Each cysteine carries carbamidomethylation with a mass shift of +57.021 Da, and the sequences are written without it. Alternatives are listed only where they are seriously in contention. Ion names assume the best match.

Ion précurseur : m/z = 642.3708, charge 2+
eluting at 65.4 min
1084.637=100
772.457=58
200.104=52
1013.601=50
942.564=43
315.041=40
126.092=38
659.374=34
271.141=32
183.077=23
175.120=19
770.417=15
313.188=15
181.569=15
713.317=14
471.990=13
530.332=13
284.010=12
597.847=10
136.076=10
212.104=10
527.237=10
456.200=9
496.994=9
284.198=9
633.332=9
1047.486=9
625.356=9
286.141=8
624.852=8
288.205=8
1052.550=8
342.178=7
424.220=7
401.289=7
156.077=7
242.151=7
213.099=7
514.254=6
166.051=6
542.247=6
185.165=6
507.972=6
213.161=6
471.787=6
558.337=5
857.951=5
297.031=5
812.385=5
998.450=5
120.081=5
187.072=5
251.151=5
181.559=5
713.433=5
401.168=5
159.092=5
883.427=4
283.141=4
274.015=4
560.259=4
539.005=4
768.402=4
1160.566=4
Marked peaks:
m/z 175.12: y1
m/z 288.21: y2
m/z 401.29: y3
m/z 530.33: y4
m/z 659.37: y5
m/z 772.46: y6
m/z 942.56: y7
m/z 471.79: y7++
m/z 1013.60: y8
m/z 1084.64: y9
m/z 200.10: b2
m/z 271.14: b3
m/z 342.18: b4
m/z 313.19: b6++
m/z 597.85: y10-H2O++
m/z 183.08: b2-NH3
m/z 242.15: int(AK[Acetyl])
m/z 284.20: int(K[Acetyl]L)
m/z 126.09: immonium K(ac)-NH3
What it could be: {"AQAAK[Acetyl]LEELLR": "about even", "AQAAK[Acetyl]LEELIR": "about even"}
The sequence fits with Ile and with Leu.
Precursor neutral mass: 1282.727 Da

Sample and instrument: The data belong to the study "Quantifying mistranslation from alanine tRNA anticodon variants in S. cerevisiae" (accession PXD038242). The analysed material came from Saccharomyces cerevisiae. The sample: material: cells; medium: medium lacking leucine and uracil. Proteolysis was carried out with trypsin. Mass spectrometer: Orbitrap Eclipse. Fragmentation method: HCD.